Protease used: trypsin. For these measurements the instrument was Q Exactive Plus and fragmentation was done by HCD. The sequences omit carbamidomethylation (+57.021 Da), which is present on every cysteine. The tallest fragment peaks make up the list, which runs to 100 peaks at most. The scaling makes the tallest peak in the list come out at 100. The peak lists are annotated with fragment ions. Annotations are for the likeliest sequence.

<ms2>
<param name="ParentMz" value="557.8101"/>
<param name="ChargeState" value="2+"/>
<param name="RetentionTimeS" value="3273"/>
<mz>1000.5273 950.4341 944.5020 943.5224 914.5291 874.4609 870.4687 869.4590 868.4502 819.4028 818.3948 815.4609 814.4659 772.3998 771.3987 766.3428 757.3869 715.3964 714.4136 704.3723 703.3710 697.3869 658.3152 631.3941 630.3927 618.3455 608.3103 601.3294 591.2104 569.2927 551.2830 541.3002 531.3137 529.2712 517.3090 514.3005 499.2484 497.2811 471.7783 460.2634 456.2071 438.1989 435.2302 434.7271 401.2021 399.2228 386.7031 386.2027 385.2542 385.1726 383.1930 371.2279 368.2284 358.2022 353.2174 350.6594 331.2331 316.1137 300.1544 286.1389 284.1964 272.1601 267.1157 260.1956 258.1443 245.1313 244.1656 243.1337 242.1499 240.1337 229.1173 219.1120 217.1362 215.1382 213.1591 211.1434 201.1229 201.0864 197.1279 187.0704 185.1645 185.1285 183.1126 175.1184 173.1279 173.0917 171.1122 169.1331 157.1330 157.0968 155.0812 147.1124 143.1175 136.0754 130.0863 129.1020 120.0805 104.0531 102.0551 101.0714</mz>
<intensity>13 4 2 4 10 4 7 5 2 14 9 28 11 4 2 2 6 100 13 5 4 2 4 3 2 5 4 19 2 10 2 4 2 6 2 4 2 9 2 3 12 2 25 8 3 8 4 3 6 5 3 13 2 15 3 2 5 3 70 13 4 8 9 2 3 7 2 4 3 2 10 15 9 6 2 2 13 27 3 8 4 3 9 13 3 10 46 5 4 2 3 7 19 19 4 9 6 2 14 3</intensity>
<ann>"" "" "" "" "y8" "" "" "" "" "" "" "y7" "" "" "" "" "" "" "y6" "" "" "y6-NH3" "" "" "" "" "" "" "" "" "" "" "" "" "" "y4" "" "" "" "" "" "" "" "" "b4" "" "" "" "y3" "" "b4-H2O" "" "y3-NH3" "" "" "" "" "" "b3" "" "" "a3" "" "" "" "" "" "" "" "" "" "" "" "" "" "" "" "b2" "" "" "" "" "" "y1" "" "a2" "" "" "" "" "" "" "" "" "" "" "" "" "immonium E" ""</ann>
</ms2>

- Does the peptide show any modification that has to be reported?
  No, none.

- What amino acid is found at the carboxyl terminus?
  R, that is, arginine.

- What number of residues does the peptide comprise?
  Peptide length = 10 residues.

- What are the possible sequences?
  AEVTLSEPIR
How sure: fairly high, 95%
Competing matches: none
Another precursor seems to contribute: LGEVPSAEALK/2 at m/z 557.31, with 147.1124 -> y1, 171.1122 -> b2, 260.1956 -> y2, 331.2331 -> y3, 399.2228 -> b4, 531.3137 -> y5, 618.3455 -> y6, 715.3964 -> y7, 814.4659 -> y8, 1000.5273 -> y10